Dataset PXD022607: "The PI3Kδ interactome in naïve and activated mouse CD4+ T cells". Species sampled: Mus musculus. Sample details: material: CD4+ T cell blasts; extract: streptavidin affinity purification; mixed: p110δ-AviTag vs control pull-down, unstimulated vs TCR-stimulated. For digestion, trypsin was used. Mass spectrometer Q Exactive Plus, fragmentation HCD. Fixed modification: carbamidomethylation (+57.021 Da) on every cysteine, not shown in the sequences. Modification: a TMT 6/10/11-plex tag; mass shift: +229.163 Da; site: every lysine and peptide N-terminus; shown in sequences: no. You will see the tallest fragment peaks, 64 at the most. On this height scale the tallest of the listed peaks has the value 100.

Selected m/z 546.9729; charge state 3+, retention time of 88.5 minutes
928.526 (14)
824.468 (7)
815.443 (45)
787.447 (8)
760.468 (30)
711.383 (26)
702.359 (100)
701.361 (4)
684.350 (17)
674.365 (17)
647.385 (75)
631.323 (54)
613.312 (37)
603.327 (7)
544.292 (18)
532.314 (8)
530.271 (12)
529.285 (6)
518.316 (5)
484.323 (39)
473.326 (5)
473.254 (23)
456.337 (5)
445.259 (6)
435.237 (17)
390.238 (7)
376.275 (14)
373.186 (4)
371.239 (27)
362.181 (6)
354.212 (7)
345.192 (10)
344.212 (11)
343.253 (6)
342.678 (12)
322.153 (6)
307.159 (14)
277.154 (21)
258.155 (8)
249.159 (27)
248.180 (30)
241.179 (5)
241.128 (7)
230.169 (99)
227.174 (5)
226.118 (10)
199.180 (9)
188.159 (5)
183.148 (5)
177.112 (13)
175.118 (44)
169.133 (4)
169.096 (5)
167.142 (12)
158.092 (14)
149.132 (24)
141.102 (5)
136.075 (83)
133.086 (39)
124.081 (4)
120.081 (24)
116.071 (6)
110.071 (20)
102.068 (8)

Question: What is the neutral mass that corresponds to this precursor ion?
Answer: 1637.897 Da, the result of (m/z minus 1.00728) times 3.

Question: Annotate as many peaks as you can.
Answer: Imm-Y 136.08; y1-NH3 158.09; y1 175.12; LL-CO internal 199.18; LL internal 227.17; whole tag 230.17; LY-CO internal 249.16; y2-CH4SO 258.16; LY internal 277.15; y2 322.15; b1 344.21; y3-CH4SO 371.24; LLY internal 390.24; y3 435.24; a2 445.26; b2 473.25; y4-CH4SO 484.32; b3 544.29; a4 603.33; b4-H2O 613.31; b4 631.32; y5-CH4SO 647.39; a5 674.37; b5-H2O 684.35; b5 702.36; y5 711.38; y6-CH4SO 760.47; a6 787.45; b6 815.44; y6 824.47; b7 928.53

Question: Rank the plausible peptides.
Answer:
#1 NEASALLYLLM(+15.99)R [99%]

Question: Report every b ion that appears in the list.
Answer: b1, b2, b3, b4, b5, b6 and b7.

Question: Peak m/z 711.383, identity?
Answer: The m/z 711.383 peak is y5, meaning the last 5 residues (YLLMR), charge 1+.